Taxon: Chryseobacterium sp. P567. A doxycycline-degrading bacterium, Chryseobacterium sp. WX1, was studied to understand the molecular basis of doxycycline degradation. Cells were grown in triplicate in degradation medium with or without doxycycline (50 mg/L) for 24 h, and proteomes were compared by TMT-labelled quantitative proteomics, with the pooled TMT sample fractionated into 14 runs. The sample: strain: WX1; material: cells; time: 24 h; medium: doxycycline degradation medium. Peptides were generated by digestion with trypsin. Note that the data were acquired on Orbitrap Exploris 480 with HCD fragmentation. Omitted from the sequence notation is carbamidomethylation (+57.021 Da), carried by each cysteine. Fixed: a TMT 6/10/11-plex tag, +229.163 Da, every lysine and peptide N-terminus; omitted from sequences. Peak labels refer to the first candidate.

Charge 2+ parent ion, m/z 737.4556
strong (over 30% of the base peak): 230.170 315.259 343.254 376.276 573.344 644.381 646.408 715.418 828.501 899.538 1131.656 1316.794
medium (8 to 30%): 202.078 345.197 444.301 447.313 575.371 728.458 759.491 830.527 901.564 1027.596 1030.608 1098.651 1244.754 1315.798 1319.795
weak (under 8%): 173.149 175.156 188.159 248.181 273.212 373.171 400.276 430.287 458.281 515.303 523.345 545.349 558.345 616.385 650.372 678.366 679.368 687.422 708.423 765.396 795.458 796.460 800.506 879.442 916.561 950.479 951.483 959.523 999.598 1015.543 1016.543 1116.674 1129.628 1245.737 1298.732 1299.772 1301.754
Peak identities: 376.28 = y1 | 447.31 = y2 | 575.37 = y3 | 646.41 = y4 | 759.49 = y5 | 830.53 = y6 | 901.56 = y7 | 1030.61 = y8 | 1131.66 = y9 | 343.25 = b1 | 444.30 = b2 | 573.34 = b3 | 644.38 = b4 | 715.42 = b5 | 828.50 = b6 | 899.54 = b7 | 1027.60 = b8 | 430.29 = y2-NH3 | 558.35 = y3-NH3 | 315.26 = a1 | 545.35 = a3 | 616.39 = a4 | 687.42 = a5 | 800.51 = a6 | 999.60 = a8 | 373.17 = int(TEAA) | 230.17 = tag ion
Suggested sequence: ITEAALAQAK
Confidence in the match: 99%
Mods: only the fixed ones; Molecular formula: C60[13C]8H118N14[15N]2O19; Monoisotopic mass: 1472.8968 Da; Error: -0.1 ppm; Matched intensity: 72%; Backbone bonds with an ion: 9 of 9; Order not shown by the fragments: none